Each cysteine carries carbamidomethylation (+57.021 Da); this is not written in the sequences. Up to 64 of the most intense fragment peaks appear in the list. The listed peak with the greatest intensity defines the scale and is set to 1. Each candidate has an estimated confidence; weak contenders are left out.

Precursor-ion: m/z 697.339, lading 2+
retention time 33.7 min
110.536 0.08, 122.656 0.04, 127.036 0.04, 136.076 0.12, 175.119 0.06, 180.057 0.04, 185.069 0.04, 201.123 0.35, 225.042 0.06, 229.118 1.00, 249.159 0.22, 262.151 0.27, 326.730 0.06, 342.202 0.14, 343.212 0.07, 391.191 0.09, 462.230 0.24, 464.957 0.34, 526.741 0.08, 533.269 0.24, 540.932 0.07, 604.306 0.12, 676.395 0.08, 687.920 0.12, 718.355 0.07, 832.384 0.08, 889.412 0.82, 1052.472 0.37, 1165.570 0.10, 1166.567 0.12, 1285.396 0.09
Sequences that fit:
1. VELYGNNAAAESR (almost certain)
PTMs: none | Chemical formula: C58H92N18O22 | Calculated mass: 1392.6634 Da | Share of listed intensity explained: 76% | Source protein: Bcl-2-like protein 1 (BCL2L1, Q07817) | Position in protein: 192-204 | Organism: Homo sapiens | Residues whose order the peaks leave open: V1-E2
Interpreted peaks: 175.119 (y1), 262.151 (y2), 391.191 (y3), 462.230 (y4), 533.269 (y5), 604.306 (y6), 718.355 (y7), 832.384 (y8), 889.412 (y9), 1052.472 (y10), 526.741 (y10^2+), 1165.570 (y11), 229.118 (b2), 342.202 (b3), 201.123 (a2), 136.076 (imm. Y), 1166.567 (y11 isotope)

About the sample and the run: Species sampled: Homo sapiens. How were the ions fragmented? By HCD.